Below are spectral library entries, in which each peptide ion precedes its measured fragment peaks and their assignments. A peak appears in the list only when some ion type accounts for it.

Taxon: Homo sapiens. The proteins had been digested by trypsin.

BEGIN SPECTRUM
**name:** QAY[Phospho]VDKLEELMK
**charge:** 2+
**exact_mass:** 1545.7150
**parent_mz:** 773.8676
ProductMz,height [%],label
391.235,6,y3
425.116,2,b3-H2O
426.108,7,b3-NH3
443.134,2,b3
520.275,5,y4
552.808,3,y9++
626.779,4,b10-NH3++
635.294,3,b10++
640.195,4,b5-NH3
649.324,2,y5
674.311,4,y10++
709.830,5,y11++
724.876,3,p-H3PO4++
762.401,5,y6
764.863,44,p-H2O++
765.354,100,p-NH3++
1005.541,2,y8
1104.601,3,y9
1139.453,2,b9-NH3
1401.626,3,y11-NH3
END SPECTRUM
Probability correct: 99%

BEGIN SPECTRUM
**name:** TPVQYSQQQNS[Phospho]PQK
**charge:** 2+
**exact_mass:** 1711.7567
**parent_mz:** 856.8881
ProductMz,height [%],label
298.175,11,b3
325.187,7,PVQ internal
354.211,3,y3-H2O
372.220,6,y3
379.158,3,QYS internal
426.234,22,b4
488.248,3,PVQY internal
539.219,11,y4
555.290,3,y5-H3PO4
561.306,6,a5
571.286,5,b5-H2O
589.297,28,b5
644.278,3,y10++
644.776,4,y10++ isotope
653.263,17,y5
676.329,15,b6
708.303,18,y11++
757.374,3,y13-H3PO4++
757.836,14,y12++
763.309,6,y6-H2O
764.294,5,y6-NH3
781.324,9,y6
786.384,4,b7-H2O
804.388,16,b7
806.365,11,y13++
806.860,18,y13++ isotope
807.899,100,p-H3PO4++
811.410,7,y7-H3PO4
847.878,28,p-H2O++
848.377,54,p-NH3++
891.373,4,y7-H2O
892.362,9,y7-NH3
909.386,11,y7
932.445,8,b8
1020.407,6,y8-NH3
1026.496,3,y9-H3PO4
1037.441,4,y8
1060.506,6,b9
1124.473,36,y9
1189.565,5,y10-H3PO4
1243.560,3,b11-H3PO4
1287.533,23,y10
END SPECTRUM
Probability correct: 99%